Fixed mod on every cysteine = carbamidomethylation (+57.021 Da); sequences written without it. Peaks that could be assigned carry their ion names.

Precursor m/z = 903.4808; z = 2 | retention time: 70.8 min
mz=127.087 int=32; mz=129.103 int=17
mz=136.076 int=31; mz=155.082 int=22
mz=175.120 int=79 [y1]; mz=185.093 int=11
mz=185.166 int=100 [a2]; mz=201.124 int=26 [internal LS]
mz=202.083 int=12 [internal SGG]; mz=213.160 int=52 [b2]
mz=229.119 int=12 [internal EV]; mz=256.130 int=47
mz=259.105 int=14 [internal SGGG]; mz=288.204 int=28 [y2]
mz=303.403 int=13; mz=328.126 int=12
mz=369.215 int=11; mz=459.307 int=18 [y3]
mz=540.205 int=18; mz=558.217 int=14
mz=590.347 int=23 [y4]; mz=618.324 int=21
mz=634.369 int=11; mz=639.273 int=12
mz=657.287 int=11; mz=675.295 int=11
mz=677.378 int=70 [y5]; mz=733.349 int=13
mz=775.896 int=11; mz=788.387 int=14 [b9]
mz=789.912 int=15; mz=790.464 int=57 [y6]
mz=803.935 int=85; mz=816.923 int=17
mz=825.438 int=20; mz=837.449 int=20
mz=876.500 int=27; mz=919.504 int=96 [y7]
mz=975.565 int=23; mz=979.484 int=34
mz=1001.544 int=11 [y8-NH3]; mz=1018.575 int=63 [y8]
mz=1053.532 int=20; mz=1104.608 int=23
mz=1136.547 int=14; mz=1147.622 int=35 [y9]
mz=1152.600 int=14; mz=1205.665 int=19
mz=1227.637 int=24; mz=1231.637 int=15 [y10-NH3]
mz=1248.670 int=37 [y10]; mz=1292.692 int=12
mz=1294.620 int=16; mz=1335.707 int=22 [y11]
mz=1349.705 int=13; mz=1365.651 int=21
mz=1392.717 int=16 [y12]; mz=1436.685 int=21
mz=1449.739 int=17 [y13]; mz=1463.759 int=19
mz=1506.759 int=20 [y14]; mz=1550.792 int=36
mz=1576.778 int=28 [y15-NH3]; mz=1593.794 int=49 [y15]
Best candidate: IVSGGGSTEVELSMK(+43.01)LR
Reliability: 0.90
Modifications: carbamylation on K15
Chemical formula: C75H132N22O27S
Calculated mass: 1804.9353 Da
Order taken from the database: I1-V2

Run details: The origin of the sample is Methanococcus maripaludis. Conditions of this sample: strain: JJ (DSM 2067); genome: CP026606; material: cells; medium: McSe medium. Protease: trypsin. The instrument in this experiment was Q Exactive; ions were fragmented by HCD.